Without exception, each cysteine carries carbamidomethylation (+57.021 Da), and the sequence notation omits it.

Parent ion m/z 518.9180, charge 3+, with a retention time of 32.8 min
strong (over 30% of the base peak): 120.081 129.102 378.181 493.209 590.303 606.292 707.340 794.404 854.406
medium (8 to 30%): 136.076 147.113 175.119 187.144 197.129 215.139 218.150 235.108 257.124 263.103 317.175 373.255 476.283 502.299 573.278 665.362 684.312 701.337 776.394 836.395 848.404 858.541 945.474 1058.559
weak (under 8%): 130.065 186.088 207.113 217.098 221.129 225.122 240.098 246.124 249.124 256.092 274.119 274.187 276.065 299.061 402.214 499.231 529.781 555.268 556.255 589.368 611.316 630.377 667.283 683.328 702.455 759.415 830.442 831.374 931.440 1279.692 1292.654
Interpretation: KSWNGQFTIDCAK - 99%
Modifications: only the fixed ones; Chemical formula: C68H103N19O21S; Calculated mass: 1553.7297 Da; Precursor mass error: +1.6 ppm; Share of listed intensity explained: 63%; Bond coverage: 9 of 12; Protein: Peptidase A1 domain-containing protein (SMACR_03712, A0A8S8ZYK3); Residues: 308-320; Order not fixed by the main ion series: K1-W3, N4-G5
Peak labels: 120.081 = immonium F, 493.209 = y4, 707.340 = y6, 606.292 = y5, 854.406 = y7, 129.102 = y1-18, 378.181 = y3, 215.139 = int. TI, 701.337 = b6, 197.129 = int. TI-18, 684.312 = b6-17, 187.144 = int. TI-28, 573.278 = b5, 836.395 = y7-18, 218.150 = y2, 848.404 = b7, 147.113 = y1, 186.088 = int. GQ, 931.440 = b8-18, 274.119 = int. SW, 499.231 = b4-17, 556.255 = b5-17, 402.214 = b3, 221.129 = int. FT-28, 831.374 = b7-17, 276.065 = int. DC, 246.124 = int. SW-28, 249.124 = int. FT, 683.328 = b6-18, 555.268 = b5-18
Probably co-isolated: EIEYEVVR/2 at m/z 518.77, with 175.119 = y1, 274.187 = y2, 373.255 = y3, 502.299 = y4, 665.362 = y5, 794.404 = y6

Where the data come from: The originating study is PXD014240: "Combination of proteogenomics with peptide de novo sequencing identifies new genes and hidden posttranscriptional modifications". Sample species: Sordaria macrospora. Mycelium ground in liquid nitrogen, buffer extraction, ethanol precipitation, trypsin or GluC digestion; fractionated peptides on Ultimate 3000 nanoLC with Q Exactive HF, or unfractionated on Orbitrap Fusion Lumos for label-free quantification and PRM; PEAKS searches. Sample details: strain: R19027 (wild type); genotype: wild type; genome: PRJNA391581; material: mycelium; time: 7 days; medium: BMM liquid medium; method: trypsin digestion, pH 8. The digestion used trypsin.